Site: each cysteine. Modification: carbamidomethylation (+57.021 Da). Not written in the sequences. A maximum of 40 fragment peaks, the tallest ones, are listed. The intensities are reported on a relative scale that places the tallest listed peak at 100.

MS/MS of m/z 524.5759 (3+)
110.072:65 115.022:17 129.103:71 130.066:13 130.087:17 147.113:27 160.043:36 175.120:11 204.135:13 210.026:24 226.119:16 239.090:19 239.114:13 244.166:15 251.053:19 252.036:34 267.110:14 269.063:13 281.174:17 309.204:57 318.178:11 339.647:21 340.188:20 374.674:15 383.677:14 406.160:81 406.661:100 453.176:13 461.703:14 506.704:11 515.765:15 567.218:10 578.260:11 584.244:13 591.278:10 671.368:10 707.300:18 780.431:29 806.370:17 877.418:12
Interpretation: HEDANKAVEEMNGK - 99%
Modified residues: none
Elemental formula: C63H102N20O25S
Mass error: +0.8 ppm
Share of listed intensity explained: 38%
Bond coverage: 10 of 13
Source protein: Polyadenylate-binding protein (Pabpc4, Q6PHQ9)
Location: 241-254
Precursor neutral mass: 1570.706 Da
Order not shown by the fragments: H1-E2, D3-A4, E10-M11
Interpreted peaks: 147.11 = y(1) | 204.14 = y(2) | 318.18 = y(3) | 578.26 = y(5) | 707.30 = y(6) | 806.37 = y(7) | 877.42 = y(8) | 267.11 = b(2) | 453.18 = b(4) | 567.22 = b(5) | 383.68 = b(7)²⁺ | 129.10 = y(1)-H2O | 130.09 = y(1)-NH3 | 339.65 = b(6)-NH3²⁺ | 374.67 = b(7)-H2O²⁺ | 239.11 = a(2) | 110.07 = imm H

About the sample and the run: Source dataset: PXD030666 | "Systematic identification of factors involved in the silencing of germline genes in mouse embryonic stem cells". organism=Mus musculus. Sample details: material: embryonic stem cells; genotype: Usp7 knockout; treatment: anti-USP7 immunoprecipitation; extract: USP7 immunoprecipitate. Cleavage enzyme: trypsin. Spectra were acquired on Q Exactive Plus.